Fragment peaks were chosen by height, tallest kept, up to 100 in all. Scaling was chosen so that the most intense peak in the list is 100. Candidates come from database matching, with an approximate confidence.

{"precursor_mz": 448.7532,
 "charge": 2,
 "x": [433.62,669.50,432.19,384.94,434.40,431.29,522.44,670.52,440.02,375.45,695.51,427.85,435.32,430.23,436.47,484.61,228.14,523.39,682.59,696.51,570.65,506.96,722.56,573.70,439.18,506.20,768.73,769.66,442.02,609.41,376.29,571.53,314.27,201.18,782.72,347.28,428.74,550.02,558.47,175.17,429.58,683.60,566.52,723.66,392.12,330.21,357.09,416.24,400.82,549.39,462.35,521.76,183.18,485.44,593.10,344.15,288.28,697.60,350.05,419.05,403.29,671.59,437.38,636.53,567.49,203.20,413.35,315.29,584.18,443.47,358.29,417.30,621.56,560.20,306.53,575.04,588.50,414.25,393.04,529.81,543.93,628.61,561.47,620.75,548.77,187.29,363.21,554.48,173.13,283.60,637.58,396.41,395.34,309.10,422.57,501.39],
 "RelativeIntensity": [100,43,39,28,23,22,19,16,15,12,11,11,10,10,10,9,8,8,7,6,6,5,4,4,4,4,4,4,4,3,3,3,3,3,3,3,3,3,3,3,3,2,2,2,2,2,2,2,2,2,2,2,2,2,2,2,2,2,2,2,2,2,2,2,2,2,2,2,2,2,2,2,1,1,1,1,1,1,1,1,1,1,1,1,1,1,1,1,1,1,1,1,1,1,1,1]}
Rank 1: GAVFSFIR
Confidence: almost certain
Next best: none found
Mods: none | Elemental formula: C43H65N11O10 | Monoisotopic mass: 895.4916 Da | Precursor mass error: +0.3 ppm | Bond coverage: 6 of 7 | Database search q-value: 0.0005 | Order not fixed by the main ion series: G1-A2
What each peak is:
175.17,y1
228.14,b3
375.45,b4
376.29,b4+i
384.94,y6^2
440.02,precursor-18^2
462.35,b5
522.44,y4
523.39,y4+i
609.41,b6
669.50,y5
670.52,y5+i
722.56,b7
723.66,b7+i

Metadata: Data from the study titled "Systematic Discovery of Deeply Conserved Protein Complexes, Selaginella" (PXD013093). The sample originates from Selaginella moellendorffii. The enzyme used for digestion was trypsin. Instrument | Orbitrap Fusion Lumos. MS2 resolution: low (0.5 m/z tolerance).